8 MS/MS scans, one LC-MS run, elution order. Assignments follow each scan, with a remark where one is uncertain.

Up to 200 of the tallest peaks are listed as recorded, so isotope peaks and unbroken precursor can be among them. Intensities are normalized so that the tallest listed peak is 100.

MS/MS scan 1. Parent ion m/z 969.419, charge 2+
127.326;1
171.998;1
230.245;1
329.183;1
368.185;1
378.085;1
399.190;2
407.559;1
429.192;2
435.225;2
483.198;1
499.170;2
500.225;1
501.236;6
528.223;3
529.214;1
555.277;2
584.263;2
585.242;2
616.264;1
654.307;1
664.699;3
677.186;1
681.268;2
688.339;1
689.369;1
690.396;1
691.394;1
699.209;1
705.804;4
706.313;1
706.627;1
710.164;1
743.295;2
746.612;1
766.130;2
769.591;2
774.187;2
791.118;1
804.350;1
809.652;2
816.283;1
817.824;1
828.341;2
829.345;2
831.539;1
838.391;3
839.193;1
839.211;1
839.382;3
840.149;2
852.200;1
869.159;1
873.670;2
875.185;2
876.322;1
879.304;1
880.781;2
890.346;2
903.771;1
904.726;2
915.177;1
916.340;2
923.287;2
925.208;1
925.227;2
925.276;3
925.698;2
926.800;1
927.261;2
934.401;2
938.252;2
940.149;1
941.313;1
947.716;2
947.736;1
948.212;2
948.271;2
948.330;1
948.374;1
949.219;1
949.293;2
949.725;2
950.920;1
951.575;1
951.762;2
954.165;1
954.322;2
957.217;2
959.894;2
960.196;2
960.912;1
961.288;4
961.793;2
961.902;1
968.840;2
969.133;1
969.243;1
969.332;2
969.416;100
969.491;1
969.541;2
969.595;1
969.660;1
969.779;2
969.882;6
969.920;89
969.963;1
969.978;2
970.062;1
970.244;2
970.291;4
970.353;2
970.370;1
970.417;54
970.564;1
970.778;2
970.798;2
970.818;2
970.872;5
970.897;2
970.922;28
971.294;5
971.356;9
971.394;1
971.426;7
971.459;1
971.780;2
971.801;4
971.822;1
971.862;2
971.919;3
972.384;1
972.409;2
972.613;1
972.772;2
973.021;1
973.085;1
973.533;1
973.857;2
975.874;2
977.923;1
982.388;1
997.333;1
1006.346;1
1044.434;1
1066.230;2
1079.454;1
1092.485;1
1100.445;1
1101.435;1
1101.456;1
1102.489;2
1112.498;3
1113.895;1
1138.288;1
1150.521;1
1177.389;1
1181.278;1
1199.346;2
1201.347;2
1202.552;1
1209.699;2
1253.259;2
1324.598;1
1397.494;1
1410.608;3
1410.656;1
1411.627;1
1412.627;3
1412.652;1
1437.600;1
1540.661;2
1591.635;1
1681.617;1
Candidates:
  APTEEPGGVGSQPDDGDGPR 90%
Theoretical neutral mass: 1936.8399 Da
Peak labels:
* 329.183 = y3
* 399.190 = b4
* 500.225 = a5
* 501.236 = y5
* 528.223 = b5
* 616.264 = y6
* 705.804 = y15^2+
* 828.341 = y8
* 838.391 = b9
* 960.912 = prec-NH3^2+
* 969.416 = prec^2+
* 1092.485 = b12-H2O
* 1100.445 = y11
* 1101.456 = y11 isotope
* 1410.608 = y15
* 1437.600 = b15
* 1591.635 = b17-H2O

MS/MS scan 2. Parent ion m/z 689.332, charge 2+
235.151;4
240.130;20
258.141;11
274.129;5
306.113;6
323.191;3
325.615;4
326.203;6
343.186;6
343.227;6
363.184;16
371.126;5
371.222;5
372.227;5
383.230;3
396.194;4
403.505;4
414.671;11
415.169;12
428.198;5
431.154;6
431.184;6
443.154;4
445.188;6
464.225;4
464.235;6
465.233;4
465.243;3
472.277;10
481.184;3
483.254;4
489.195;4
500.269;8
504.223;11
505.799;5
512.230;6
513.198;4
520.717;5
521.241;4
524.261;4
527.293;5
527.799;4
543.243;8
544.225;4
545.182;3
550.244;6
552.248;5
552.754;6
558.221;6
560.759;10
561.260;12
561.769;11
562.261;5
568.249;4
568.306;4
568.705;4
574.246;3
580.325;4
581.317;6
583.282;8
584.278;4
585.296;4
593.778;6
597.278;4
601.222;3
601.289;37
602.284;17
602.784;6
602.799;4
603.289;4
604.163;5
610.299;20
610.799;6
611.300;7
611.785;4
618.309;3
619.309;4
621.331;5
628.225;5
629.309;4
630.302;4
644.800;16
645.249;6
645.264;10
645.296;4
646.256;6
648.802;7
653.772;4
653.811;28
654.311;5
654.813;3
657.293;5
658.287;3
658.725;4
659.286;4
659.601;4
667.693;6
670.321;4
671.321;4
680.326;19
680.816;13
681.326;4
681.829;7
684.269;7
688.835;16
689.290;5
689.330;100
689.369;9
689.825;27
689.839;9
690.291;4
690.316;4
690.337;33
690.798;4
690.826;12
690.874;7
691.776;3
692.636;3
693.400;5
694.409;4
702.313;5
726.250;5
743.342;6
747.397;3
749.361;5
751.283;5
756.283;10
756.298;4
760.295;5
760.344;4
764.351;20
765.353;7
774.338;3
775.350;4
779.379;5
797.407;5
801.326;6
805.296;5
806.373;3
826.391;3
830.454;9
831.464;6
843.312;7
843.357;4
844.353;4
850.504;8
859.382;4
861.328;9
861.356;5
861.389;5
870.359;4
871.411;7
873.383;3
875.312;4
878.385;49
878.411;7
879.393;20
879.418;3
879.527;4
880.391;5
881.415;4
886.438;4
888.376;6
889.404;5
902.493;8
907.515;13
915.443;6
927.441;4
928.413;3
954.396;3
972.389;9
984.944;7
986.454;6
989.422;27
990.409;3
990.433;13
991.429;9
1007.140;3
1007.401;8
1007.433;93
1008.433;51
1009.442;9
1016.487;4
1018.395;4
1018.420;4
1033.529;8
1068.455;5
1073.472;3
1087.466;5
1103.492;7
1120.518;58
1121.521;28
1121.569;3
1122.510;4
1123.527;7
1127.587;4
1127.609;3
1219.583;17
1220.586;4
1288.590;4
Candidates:
  KEIEEEKTEDK 90%
Theoretical neutral mass: 1376.6671 Da
Peak labels:
* 240.130 = b2-H2O
* 258.141 = b2
* 343.227 = a3
* 371.222 = b3
* 431.184 = y7-NH3^2+
* 500.269 = b4
* 504.223 = y8^2+
* 550.244 = b9-NH3^2+
* 552.248 = y9-NH3^2+
* 552.754 = y9-NH3^2+ isotope
* 560.759 = y9^2+
* 561.260 = y9^2+ isotope
* 629.309 = b5
* 680.326 = prec-H2O^2+
* 680.816 = prec-NH3^2+
* 689.330 = prec^2+
* 689.825 = prec^2+ isotope
* 749.361 = y6
* 861.389 = y7-NH3
* 878.411 = y7
* 879.418 = y7 isotope
* 886.438 = b7
* 989.422 = y8-H2O
* 990.409 = y8-NH3
* 990.433 = y8-H2O isotope
* 991.429 = y8-H2O 2nd isotope
* 1007.433 = y8
* 1008.433 = y8 isotope
* 1009.442 = y8 2nd isotope
* 1103.492 = y9-NH3
* 1120.518 = y9
* 1121.521 = y9 isotope

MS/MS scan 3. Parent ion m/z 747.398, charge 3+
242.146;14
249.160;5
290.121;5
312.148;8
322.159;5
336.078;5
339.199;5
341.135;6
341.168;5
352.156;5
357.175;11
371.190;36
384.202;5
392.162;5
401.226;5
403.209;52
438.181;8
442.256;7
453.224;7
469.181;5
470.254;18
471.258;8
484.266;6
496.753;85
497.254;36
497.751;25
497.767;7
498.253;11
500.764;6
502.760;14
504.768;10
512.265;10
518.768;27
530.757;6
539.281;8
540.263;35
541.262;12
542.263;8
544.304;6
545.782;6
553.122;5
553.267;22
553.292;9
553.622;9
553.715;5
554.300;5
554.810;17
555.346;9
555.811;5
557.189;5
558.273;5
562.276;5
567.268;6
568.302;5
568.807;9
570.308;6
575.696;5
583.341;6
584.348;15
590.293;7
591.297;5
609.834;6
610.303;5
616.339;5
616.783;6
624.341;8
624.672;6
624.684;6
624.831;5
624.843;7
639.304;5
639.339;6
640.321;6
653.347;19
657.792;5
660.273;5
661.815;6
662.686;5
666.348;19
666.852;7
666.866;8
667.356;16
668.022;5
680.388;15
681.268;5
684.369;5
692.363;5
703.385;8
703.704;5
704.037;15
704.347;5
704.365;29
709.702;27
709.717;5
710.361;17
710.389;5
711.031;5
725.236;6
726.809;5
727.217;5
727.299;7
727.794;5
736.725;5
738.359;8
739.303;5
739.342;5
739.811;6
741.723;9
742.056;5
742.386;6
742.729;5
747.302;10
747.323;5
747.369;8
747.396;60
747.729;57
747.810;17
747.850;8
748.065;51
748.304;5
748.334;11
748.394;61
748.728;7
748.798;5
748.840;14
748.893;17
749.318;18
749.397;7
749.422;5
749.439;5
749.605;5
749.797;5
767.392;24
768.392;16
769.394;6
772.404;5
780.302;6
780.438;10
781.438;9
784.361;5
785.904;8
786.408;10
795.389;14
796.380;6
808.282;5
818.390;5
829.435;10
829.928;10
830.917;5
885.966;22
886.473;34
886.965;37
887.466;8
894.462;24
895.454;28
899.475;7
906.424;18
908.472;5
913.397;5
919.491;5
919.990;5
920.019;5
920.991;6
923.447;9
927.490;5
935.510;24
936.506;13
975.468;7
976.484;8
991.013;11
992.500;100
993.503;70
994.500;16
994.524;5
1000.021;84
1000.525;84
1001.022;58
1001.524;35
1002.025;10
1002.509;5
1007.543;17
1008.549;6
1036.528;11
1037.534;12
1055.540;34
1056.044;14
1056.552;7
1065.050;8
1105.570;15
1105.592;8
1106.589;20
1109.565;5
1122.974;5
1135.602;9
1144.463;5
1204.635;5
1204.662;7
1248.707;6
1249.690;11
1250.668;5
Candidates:
  IQEVLSTHQVLPQNIHPMR 99%
Theoretical neutral mass: 2239.1896 Da
Peak labels:
* 242.146 = b2
* 339.199 = int(LPQ)
* 357.175 = int(QEV)
* 371.190 = b3
* 384.202 = y6^2+
* 403.209 = y3
* 453.224 = b4-NH3
* 470.254 = b4
* 471.258 = b4 isotope
* 496.753 = y8^2+
* 497.254 = y8^2+ isotope
* 497.751 = y8^2+ 2nd isotope
* 498.253 = y8^2+ 3rd isotope
* 518.768 = b9^2+
* 540.263 = y4
* 541.262 = y4 isotope
* 542.263 = y4 2nd isotope
* 553.292 = y9^2+
* 555.346 = a5
* 568.302 = b10^2+
* 583.341 = b5
* 616.339 = b11-NH3^2+
* 653.347 = y5
* 666.866 = y11^2+
* 709.702 = y18^3+
* 741.723 = prec-NH3^3+
* 742.056 = prec-NH3^3+ isotope
* 742.386 = prec-NH3^3+ 2nd isotope
* 747.396 = prec^3+
* 747.729 = prec^3+ isotope
* 748.065 = prec^3+ 2nd isotope
* 748.394 = prec^3+ 3rd isotope
* 767.392 = y6
* 768.392 = y6 isotope
* 769.394 = y6 2nd isotope
* 785.904 = y13^2+
* 786.408 = y13^2+ isotope
* 829.435 = y14^2+
* 885.966 = y15^2+
* 886.473 = y15^2+ isotope
* 895.454 = y7
* 908.472 = b8
* 919.491 = b16^2+
* 919.990 = b16^2+ isotope
* 935.510 = y16^2+
* 975.468 = y8-NH3
* 991.013 = y17-H2O^2+
* 992.500 = y8
* 993.503 = y8 isotope
* 994.500 = y8 2nd isotope
* 1000.021 = y17^2+
* 1000.525 = y17^2+ isotope
* 1001.022 = y17^2+ 2nd isotope
* 1001.524 = y17^2+ 3rd isotope
* 1036.528 = b9
* 1037.534 = b9 isotope
* 1055.540 = y18-NH3^2+
* 1056.044 = y18-NH3^2+ isotope
* 1056.552 = y18-NH3^2+ 2nd isotope
* 1105.592 = y9
* 1135.602 = b10
* 1204.662 = y10
* 1248.707 = b11

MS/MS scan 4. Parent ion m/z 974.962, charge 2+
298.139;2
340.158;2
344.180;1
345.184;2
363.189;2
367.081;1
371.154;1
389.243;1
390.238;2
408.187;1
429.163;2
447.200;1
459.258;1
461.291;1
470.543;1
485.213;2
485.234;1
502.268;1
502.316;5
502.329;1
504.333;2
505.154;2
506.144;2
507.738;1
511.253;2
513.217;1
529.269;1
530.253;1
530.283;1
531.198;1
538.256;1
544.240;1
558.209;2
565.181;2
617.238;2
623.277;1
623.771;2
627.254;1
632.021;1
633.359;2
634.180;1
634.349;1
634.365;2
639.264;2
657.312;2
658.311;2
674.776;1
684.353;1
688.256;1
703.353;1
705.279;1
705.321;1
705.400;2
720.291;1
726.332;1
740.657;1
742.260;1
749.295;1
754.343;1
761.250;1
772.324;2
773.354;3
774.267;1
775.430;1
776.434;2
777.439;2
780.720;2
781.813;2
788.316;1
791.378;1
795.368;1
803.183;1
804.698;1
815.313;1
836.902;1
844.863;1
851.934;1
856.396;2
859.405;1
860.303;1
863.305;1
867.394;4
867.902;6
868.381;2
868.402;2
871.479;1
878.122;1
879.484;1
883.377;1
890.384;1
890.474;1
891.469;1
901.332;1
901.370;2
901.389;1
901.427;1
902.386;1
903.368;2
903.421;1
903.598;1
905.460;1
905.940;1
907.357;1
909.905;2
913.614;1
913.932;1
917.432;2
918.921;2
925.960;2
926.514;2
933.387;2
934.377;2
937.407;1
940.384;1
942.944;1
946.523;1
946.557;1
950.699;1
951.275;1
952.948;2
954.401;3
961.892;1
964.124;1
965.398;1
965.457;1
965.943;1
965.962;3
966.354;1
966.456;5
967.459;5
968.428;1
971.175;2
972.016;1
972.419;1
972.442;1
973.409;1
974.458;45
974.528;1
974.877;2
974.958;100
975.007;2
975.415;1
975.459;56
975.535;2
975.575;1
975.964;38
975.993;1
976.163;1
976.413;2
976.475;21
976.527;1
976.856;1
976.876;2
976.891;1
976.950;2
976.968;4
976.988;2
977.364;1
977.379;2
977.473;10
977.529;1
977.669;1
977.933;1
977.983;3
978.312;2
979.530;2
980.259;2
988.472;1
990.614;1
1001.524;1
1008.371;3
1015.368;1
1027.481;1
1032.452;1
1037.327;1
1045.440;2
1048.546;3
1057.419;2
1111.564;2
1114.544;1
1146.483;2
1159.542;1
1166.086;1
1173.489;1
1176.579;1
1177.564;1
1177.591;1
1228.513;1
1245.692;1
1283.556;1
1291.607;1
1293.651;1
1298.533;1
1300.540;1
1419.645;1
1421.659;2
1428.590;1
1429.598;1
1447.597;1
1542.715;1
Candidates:
  LTEGQQDEASNAAMLLEK isolated at M+1 60%
  something else 40%
Peak labels:
* 344.180 = b3
* 389.243 = y3
* 502.316 = y4
* 511.253 = b5-H2O
* 633.359 = y5
* 634.365 = y5 isotope
* 657.312 = b6
* 658.311 = b6 isotope
* 754.343 = b7-H2O
* 775.430 = y7
* 776.434 = y7 isotope
* 777.439 = y7 2nd isotope
* 867.394 = y16^2+
* 867.902 = y16^2+ isotope
* 868.402 = y16^2+ 2nd isotope
* 883.377 = b8-H2O
* 901.389 = b8
* 902.386 = b8 isotope
* 954.401 = b9-H2O
* 965.457 = prec-H2O^2+
* 965.962 = prec-NH3^2+
* 966.456 = prec-NH3^2+ isotope
* 972.419 = b9
* 974.458 = prec^2+
* 974.958 = prec^2+ isotope
* 975.459 = prec^2+ 2nd isotope
* 975.964 = prec^2+ 3rd isotope
* 1159.542 = y11-NH3
* 1173.489 = b11
* 1176.579 = y11
* 1177.591 = y11 isotope
* 1291.607 = y12
* 1298.533 = b13-NH3
* 1419.645 = y13
* 1428.590 = b14-H2O
* 1429.598 = b14-H2O isotope

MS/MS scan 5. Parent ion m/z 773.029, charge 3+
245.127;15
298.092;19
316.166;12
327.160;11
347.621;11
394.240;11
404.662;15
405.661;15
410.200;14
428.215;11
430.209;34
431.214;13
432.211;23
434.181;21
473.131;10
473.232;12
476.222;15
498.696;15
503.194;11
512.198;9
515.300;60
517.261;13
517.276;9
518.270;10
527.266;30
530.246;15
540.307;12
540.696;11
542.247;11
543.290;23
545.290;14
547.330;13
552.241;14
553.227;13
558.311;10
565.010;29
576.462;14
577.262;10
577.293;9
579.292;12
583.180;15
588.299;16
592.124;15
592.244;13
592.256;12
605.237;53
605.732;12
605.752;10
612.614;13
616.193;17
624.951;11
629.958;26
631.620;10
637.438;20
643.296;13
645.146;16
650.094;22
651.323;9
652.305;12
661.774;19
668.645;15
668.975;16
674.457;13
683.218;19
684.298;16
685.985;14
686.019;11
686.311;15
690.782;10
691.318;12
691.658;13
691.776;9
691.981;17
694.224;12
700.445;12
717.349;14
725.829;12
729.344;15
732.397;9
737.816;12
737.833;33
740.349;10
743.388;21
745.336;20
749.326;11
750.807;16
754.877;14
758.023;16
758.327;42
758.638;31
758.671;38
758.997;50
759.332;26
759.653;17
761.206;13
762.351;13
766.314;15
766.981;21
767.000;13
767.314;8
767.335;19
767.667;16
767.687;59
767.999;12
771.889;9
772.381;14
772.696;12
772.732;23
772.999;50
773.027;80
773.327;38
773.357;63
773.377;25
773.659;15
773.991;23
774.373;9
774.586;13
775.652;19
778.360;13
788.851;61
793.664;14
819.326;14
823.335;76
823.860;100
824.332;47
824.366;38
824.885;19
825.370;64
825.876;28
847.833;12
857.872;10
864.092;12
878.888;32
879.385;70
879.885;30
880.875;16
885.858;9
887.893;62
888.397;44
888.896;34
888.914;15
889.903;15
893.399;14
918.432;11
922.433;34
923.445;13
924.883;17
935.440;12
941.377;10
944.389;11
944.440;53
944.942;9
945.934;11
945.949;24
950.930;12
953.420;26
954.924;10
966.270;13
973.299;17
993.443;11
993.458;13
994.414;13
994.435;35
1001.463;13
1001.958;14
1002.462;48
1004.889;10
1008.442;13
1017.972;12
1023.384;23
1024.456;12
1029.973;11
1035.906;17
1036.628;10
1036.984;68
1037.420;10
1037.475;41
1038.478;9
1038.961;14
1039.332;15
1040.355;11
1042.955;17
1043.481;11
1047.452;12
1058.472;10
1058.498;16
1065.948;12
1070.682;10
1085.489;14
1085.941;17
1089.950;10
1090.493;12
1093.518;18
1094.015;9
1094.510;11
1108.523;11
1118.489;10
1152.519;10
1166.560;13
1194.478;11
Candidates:
  MLANLQATSDDVHGFEAPGTSR 99%
Theoretical neutral mass: 2316.0805 Da
Peak labels:
* 245.127 = b2
* 316.166 = b3
* 430.209 = b4
* 431.214 = b4 isotope
* 515.300 = a5
* 517.276 = y5
* 543.290 = b5
* 579.292 = y11^2+
* 588.299 = y6
* 691.658 = y20^3+
* 717.349 = y7
* 729.344 = y21^3+
* 737.833 = y14^2+
* 773.027 = prec^3+
* 773.357 = prec^3+ isotope
* 823.860 = y16^2+
* 824.366 = y16^2+ isotope
* 878.888 = y17-H2O^2+
* 879.385 = y17-NH3^2+
* 879.885 = y17-NH3^2+ isotope
* 887.893 = y17^2+
* 888.397 = y17^2+ isotope
* 888.896 = y17^2+ 2nd isotope
* 935.440 = y18-H2O^2+
* 944.440 = y18^2+
* 944.942 = y18^2+ isotope
* 1001.463 = y19^2+
* 1001.958 = y19^2+ isotope
* 1036.984 = y20^2+
* 1058.498 = y10
* 1093.518 = y21^2+
* 1094.015 = y21^2+ isotope
* 1094.510 = y21^2+ 2nd isotope

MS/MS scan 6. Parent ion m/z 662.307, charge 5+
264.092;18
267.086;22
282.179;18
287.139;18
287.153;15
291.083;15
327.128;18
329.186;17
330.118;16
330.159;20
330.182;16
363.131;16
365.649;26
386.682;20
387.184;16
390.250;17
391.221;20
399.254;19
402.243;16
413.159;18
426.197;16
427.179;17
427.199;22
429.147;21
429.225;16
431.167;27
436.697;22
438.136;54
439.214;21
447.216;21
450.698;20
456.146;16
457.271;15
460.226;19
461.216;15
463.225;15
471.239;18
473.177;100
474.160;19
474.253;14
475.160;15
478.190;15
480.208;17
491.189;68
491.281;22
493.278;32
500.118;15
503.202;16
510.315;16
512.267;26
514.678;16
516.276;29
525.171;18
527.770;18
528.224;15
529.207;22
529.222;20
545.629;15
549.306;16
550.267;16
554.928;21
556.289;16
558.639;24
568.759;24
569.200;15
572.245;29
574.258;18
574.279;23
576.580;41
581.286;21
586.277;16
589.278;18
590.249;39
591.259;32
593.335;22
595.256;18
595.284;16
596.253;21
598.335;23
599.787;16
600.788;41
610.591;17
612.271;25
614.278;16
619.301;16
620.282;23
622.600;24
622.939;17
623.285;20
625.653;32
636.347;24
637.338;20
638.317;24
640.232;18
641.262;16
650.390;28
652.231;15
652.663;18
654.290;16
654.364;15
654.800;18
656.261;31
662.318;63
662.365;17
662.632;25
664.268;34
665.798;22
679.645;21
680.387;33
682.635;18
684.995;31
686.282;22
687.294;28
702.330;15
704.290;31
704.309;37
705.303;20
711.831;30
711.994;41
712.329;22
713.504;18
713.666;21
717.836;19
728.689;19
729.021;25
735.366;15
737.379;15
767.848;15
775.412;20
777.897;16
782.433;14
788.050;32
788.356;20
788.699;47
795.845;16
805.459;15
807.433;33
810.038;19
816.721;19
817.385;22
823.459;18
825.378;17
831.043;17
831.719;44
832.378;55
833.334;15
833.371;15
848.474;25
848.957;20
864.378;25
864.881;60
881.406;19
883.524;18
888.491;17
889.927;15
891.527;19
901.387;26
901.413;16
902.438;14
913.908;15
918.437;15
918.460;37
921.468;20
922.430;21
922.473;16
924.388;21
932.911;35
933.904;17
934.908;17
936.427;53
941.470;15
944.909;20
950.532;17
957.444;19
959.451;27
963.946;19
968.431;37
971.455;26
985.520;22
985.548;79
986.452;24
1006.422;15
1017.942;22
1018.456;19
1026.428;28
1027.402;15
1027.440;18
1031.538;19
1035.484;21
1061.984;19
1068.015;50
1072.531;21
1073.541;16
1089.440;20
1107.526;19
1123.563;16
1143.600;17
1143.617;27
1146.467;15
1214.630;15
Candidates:
  QC[Carbamidomethyl]TTVNLEDLVVAHHEMGHIQYFM[Oxidation]QYK 60%
  QC[Carbamidomethyl]TTVNLEDLVVAHHEM[Oxidation]GHIQYFMQYK 30%
Too few site-determining ions to place the modification firmly.
Peak labels for the first candidate:
* 473.177 = b4-H2O
* 474.160 = b4-NH3
* 491.189 = b4
* 572.245 = b5-H2O
* 576.580 = y13^3+
* 590.249 = b5
* 686.282 = b6-H2O
* 704.309 = b6
* 711.994 = y17^3+
* 712.329 = y17^3+ isotope
* 788.050 = y19^3+
* 795.845 = y12^2+
* 817.385 = b7
* 831.043 = y20^3+
* 832.378 = y13-CH4SO^2+
* 864.378 = y13^2+
* 924.388 = y14-NH3^2+
* 932.911 = y14^2+
* 936.427 = y15-CH4SO^2+
* 957.444 = b24^3+
* 959.451 = y7-CH4SO
* 968.431 = y15^2+
* 1006.422 = y7-NH3

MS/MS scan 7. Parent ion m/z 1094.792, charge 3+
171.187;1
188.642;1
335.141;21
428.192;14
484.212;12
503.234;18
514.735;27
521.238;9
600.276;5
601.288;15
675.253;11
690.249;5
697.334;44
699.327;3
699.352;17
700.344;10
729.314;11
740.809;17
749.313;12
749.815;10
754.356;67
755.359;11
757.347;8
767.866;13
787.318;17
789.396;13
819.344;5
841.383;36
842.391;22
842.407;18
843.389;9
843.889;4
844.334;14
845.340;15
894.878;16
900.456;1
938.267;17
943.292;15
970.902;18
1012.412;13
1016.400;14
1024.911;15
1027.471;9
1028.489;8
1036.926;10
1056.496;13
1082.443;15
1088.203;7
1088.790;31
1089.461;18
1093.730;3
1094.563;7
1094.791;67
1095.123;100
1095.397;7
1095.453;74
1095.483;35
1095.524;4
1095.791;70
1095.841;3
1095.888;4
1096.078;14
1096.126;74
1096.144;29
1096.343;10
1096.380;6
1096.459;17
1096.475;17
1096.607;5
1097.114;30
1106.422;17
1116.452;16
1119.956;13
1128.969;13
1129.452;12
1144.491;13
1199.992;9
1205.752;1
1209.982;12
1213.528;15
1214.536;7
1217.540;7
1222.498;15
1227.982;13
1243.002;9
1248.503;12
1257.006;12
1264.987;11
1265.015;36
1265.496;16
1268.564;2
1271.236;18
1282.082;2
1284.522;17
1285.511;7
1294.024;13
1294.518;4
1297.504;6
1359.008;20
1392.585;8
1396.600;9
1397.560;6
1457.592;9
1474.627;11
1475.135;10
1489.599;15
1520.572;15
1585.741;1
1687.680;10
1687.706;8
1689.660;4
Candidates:
  GFTMIGEHSIYC[Carbamidomethyl]TVNDDEGEWSGPPPAC[Carbamidomethyl]R 90%
Theoretical neutral mass: 3281.3852 Da
Peak labels:
* 335.141 = y2
* 428.192 = b8-H2O^2+
* 503.234 = y4
* 600.276 = y5
* 697.334 = y6
* 729.314 = y13^2+
* 749.313 = b13^2+
* 749.815 = b13^2+ isotope
* 754.356 = y7
* 755.359 = y7 isotope
* 841.383 = y8
* 842.391 = y8 isotope
* 843.389 = y8 2nd isotope
* 970.902 = b17^2+
* 1027.471 = y9
* 1088.790 = prec-H2O^3+
* 1094.791 = prec^3+
* 1095.123 = prec^3+ isotope
* 1095.453 = prec^3+ 2nd isotope
* 1095.791 = prec^3+ 3rd isotope
* 1119.956 = b20-NH3^2+
* 1213.528 = y11
* 1214.536 = y11 isotope
* 1265.015 = b22^2+
* 1284.522 = b23-H2O^2+
* 1396.600 = b12
* 1457.592 = y13
* 1474.627 = b27^2+
* 1475.135 = b27^2+ isotope

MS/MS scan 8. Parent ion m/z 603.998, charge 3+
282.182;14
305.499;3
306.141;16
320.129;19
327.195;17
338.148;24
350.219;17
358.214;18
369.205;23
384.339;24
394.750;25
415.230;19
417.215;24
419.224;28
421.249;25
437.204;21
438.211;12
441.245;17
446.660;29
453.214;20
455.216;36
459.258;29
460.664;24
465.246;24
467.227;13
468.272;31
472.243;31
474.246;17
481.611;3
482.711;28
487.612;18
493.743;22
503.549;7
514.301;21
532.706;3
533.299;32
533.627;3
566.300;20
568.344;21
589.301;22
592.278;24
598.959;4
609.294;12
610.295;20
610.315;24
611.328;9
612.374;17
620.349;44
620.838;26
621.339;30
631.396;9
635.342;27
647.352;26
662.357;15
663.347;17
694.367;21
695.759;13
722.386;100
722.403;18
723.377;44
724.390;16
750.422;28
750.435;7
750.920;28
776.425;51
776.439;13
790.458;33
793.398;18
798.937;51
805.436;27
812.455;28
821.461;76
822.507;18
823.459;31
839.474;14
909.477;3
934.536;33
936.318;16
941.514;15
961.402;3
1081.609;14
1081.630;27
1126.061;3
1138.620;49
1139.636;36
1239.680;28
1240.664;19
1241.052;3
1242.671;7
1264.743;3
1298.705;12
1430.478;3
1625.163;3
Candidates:
  AAAPLFTGFLVLHAEPR 99%
Theoretical neutral mass: 1808.9937 Da
Peak labels:
* 306.141 = int(FTG)
* 419.224 = int(LFTG)
* 421.249 = int(VLHA)
* 455.216 = y4-NH3
* 459.258 = y8-NH3^2+
* 472.243 = y4
* 592.278 = y5-NH3
* 609.294 = y5
* 611.328 = y11-H2O^2+
* 620.349 = y11^2+
* 663.347 = int(PLFTGF)
* 722.386 = y6
* 750.422 = y13^2+
* 750.920 = y13^2+ isotope
* 798.937 = y14^2+
* 821.461 = y7
* 934.536 = y8
* 1081.609 = y9
* 1138.620 = y10
* 1239.680 = y11

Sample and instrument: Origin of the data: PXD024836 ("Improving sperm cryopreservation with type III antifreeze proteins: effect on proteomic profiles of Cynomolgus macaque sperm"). The sample: organism: Macaca fascicularis; material: sperm. Peptides were generated by digestion with trypsin. Mass spectrometer: timsTOF Pro.